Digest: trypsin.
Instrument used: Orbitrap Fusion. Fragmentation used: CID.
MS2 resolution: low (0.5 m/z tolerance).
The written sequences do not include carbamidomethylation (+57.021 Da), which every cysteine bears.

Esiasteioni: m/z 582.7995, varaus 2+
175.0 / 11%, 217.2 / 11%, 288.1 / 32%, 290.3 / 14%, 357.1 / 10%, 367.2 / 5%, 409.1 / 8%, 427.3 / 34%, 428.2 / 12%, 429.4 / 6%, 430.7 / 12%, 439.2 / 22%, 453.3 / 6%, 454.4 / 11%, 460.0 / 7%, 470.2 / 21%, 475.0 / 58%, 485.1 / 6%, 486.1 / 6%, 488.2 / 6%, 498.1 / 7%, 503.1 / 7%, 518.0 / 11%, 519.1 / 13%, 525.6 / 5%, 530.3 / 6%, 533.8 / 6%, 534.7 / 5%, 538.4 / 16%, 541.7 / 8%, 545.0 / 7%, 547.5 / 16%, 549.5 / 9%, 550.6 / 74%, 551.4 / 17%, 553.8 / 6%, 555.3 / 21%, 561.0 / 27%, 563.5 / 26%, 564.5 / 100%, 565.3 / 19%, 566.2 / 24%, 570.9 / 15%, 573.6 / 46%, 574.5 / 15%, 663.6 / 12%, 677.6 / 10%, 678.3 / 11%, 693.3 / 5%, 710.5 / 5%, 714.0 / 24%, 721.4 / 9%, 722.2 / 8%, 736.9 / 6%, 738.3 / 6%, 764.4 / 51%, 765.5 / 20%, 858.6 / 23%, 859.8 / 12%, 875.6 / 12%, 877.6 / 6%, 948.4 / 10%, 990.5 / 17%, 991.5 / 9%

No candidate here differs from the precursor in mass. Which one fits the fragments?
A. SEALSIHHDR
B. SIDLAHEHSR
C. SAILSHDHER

A.

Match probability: 0.99
Fragment assignments: {"y4": 564.5, "y8^2": 475.0, "y6": 764.4, "precursor-H2O^2": 573.6, "y3": 427.3, "b3": 288.1, "y7^2": 439.2, "b5-H2O": 470.2, "y6 isotope": 765.5, "y4 isotope": 565.3, "b9": 990.5, "y2": 290.3, "b8": 875.6, "y3 isotope": 428.2, "b2": 217.2, "y1": 175.0, "y8": 948.4, "b9 isotope": 991.5, "y9-H2O^2": 530.3, "b7": 738.3, "y7": 877.6, "b5": 488.2, "a7": 710.5}